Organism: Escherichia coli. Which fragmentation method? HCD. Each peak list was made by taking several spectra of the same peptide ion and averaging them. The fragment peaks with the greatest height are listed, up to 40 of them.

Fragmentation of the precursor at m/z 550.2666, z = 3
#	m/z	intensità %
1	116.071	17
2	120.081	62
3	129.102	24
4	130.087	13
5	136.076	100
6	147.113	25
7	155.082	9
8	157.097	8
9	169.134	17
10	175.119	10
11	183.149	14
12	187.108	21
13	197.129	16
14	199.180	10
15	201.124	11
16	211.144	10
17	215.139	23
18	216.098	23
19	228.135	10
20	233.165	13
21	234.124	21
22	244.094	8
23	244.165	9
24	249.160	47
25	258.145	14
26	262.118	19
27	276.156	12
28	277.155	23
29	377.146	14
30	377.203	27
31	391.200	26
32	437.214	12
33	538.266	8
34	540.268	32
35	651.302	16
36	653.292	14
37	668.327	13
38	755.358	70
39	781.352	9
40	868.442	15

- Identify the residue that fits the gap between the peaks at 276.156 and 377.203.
  The two peaks differ by 101.047; this matches threonine (T), residue mass 101.048.

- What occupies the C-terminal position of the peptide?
  Residue: lysine (K).

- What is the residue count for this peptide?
  Its length is 13 residues.

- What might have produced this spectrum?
  YLNFDQLSQYTEK, probability 99%

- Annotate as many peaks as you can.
  147.113: y1, 276.156: y2, 377.203: y3, 540.268: y4, 668.327: y5, 755.358: y6, 868.442: y7, 277.155: b2, 391.200: b3, 538.266: b4, 653.292: b5, 781.352: b6, 129.102: y1-H2O, 130.087: y1-NH3, 258.145: y2-H2O, 651.302: y5-NH3, 249.160: a2, 201.124: LS internal, 216.098: SQ internal, 228.135: LN internal, 234.124: NF-CO internal, 244.094: DQ internal, 262.118: NF internal, 377.146: NFD internal, 120.081: imm F, 136.076: imm Y

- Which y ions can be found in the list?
  y1, y2, y3, y4, y5, y6 and y7.